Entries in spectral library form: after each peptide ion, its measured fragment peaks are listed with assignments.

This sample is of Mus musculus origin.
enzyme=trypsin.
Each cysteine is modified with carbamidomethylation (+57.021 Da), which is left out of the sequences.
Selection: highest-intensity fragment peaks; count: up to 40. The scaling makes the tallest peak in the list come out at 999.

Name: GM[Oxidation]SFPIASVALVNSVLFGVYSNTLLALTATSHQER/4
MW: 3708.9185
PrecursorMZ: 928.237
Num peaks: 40
120.081 490 F immonium
124.039 331
129.102 154
136.075 329 Y immonium
175.119 179 y(1)
183.149 157 int PI-CO
188.038 184
205.064 493 b(2)
211.145 169 int PI
274.085 458 b(3)-H2O
282.180 291 int PIA
283.139 269
292.096 474 b(3)
304.165 164 y(2)
393.159 230
411.171 147
421.154 499 b(4)-H2O
652.395 187
656.315 194 y(5)
757.360 448 y(6)
821.925 241
828.392 509 y(7)
902.963 537 y(16)²⁺
934.534 208
952.512 319 y(17)²⁺
981.016 511 y(18)²⁺
981.507 818
1042.521 800 y(9)
1054.537 421 y(19)²⁺
1090.555 143 b(11)
1111.080 390 y(20)²⁺
1113.571 999 y(10)
1115.587 227
1160.619 143 y(21)²⁺
1226.646 727 y(11)
1261.667 210
1262.150 195
1339.727 325 y(12)
1440.786 169 y(13)
1555.823 176
How sure: 0.99

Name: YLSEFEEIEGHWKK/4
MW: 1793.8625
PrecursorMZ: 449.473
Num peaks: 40
102.055 348 E immonium
110.072 101 H immonium
120.081 999 F immonium
129.102 213 y(1)-H2O
130.050 60
130.086 108 y(1)-NH3
136.076 370 Y immonium
147.113 146 y(1)
175.119 155
197.128 112
215.139 173
217.081 95 int SE
235.106 67
249.159 225 a(2)
275.208 56 y(2)
277.155 179 b(2)
298.154 63
325.151 138
346.177 89 b(3)-H2O
364.194 67
383.703 133 y(6)-H2O²⁺
392.708 80 y(6)²⁺
437.213 94 int IEGH
461.288 90 y(3)
475.222 82 b(4)-H2O
493.231 59 b(4)
504.766 129 y(8)-H2O²⁺
513.772 65 y(8)²⁺
514.321 111
535.227 135
544.277 79
552.239 80
560.283 62
569.287 115 y(9)-H2O²⁺
617.810 232
627.397 117
649.293 201
655.367 135 y(5)
700.392 84
784.409 141 y(6)
How sure: 0.99

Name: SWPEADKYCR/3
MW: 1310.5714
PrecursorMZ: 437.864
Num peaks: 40
110.072 109
115.050 194
129.102 512
130.087 105
132.081 263
136.076 201 Y immonium
143.118 202
147.113 182
159.091 100 W immonium
159.113 200
173.128 999
175.119 241 y(1)
185.165 145
186.124 98
187.086 327
187.107 92
199.107 308
201.123 380
227.102 250
234.144 139
244.165 370
246.124 527 a(2)
274.118 188 b(2)
315.203 110
346.828 126 y(8)³⁺
462.207 143 y(7)-H2O²⁺
471.210 130 y(7)²⁺
498.213 146 y(3)
519.737 577 y(8)²⁺
575.285 305
626.308 215 y(4)
633.338 126
661.399 93
674.354 562
704.343 115
741.336 115 y(5)
812.371 324 y(6)
923.436 88
924.455 164
941.418 215 y(7)
How sure: 0.99

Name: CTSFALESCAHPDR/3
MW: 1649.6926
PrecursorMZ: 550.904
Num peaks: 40
110.072 216 H immonium
120.081 343 F immonium
129.102 398
133.043 353 a(1)
136.076 391
143.081 462
147.113 208
157.133 209
169.097 174
171.076 349
175.119 444 y(1)
189.069 297
191.085 307
197.092 216
207.113 289
214.119 498
234.090 389 a(2)
235.108 261
262.085 274 b(2)
306.144 229 int SFA
310.176 238
331.107 239 b(3)-H2O
387.198 727 y(3)
510.292 177
513.315 188
524.257 284 y(4)
542.743 189 y(9)²⁺
578.262 231 y(10)²⁺
628.340 234
639.334 229
726.366 578
727.413 173
828.458 377
842.356 421 y(7)
884.379 218
889.429 999
971.397 394 y(8)
986.443 254
1003.472 489
1084.486 177 y(9)
How sure: 0.99